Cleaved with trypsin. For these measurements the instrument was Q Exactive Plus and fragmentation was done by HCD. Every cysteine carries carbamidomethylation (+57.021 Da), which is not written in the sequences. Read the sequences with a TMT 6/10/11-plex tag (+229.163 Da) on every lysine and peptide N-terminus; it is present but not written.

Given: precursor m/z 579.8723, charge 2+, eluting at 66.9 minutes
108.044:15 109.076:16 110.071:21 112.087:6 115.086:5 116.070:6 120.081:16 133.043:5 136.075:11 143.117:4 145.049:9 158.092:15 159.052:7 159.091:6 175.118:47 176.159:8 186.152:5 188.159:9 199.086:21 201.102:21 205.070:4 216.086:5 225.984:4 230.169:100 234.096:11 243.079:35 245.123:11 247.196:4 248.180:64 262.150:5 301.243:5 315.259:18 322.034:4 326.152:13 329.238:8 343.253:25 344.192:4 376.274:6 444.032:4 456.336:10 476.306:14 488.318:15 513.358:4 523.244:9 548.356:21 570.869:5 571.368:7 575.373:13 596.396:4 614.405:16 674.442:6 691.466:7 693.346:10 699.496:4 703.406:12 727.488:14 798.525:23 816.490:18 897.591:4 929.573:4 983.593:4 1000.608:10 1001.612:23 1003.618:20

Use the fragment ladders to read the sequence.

The precursor is at m/z 579.8723, its charge is 2+, and its neutral mass is 1157.730 Da.

From the C-terminus, the y series, with water plus one proton (19.018) as its origin:
y1 175.118: +156.100 = R
y2 262.150: +87.032 = S
y(n) 703.406: +441.256 = unidentified residues
y(n) 816.490: +113.084 = L/I
From the end of the y ladder to the whole peptide (MH+): 342.25 = L/I with the terminal +229.16

b series from the N-terminal end, starting value H+ (1.007):
b1 343.253: +342.246 = L/I with the terminal +229.16
b2 456.336: +113.083 = L/I
b3 513.358: +57.022 = G
b4 614.405: +101.047 = T
b5 727.488: +113.083 = L/I
b6 798.525: +71.037 = A
b7 897.591: +99.066 = V
Beyond the last b ion, up to the whole peptide (MH+, less water): 243.14 = a gap, perhaps R + S

Peptide matched to the spectrum: LLGTLAVSR, computed mass 1157.733 Da. Telling L from I takes more than these masses.

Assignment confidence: very strong, 99%
Fragment annotation:
- imm R-NH3, 112.087
- y1-NH3, 158.092
- y1, 175.118
- tag ion, 230.169
- y2-NH3, 245.123
- y2, 262.150
- a1, 315.259
- b1, 343.253
- y3-NH3, 344.192
- b2, 456.336
- b3, 513.358
- precursor-H2O²⁺, 570.869
- precursor-H2O²⁺ iso1, 571.368
- b4-H2O, 596.396
- b4, 614.405
- a5, 699.496
- y7, 703.406
- b5, 727.488
- b6, 798.525
- y8, 816.490
- b7, 897.591